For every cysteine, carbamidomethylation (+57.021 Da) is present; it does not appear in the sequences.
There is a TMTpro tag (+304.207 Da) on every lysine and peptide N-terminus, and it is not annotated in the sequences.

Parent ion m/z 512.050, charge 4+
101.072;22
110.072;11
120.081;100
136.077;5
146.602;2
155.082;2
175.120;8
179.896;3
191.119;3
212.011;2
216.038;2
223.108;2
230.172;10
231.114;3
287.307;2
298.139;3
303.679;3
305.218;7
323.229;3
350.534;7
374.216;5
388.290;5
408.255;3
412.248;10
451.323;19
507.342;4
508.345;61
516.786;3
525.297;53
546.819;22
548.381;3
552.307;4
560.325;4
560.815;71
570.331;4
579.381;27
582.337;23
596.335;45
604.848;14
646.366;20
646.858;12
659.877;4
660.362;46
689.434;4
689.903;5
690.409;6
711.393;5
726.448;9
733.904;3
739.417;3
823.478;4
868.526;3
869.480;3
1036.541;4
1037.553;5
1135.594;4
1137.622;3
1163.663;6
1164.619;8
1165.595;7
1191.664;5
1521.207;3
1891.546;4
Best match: GRPHAPEAAQFAGK - fairly high, 90%
PTMs: only the fixed ones
Chemical formula: C79[13C]14H147N23[15N]4O24
Theoretical neutral mass: 2044.1463 Da
Explained intensity: 68%
Cleavages seen: 8 of 13
Protein match: SHC-transforming protein 3 (Shc3, Q61120)
Residues: 242-255
Protein's organism: Mus musculus
Order not shown by the fragments: G1-A5, P6-E7
Ion assignments: 451.323 y1, 508.345 y2, 579.381 y3, 726.448 y4, 412.248 b5^2, 525.297 b7^2, 350.534 b7^3, 560.815 b8^2, 374.216 b8^3, 1191.664 b9, 596.335 b9^2, 660.362 b10^2, 733.904 b11^2, 516.786 b7-NH3^2, 552.307 b8-NH3^2, 1163.663 a9, 298.139 int(APE), 101.072 Imm-Q, 110.072 Imm-H, 120.081 Imm-F, 305.218 tag ion

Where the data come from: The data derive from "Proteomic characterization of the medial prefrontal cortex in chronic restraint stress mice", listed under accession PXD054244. This one is from Mus musculus. Sample details: material: medial prefrontal cortex. Proteins were subjected to digestion with trypsin. Instrument for these spectra: Orbitrap Fusion Lumos.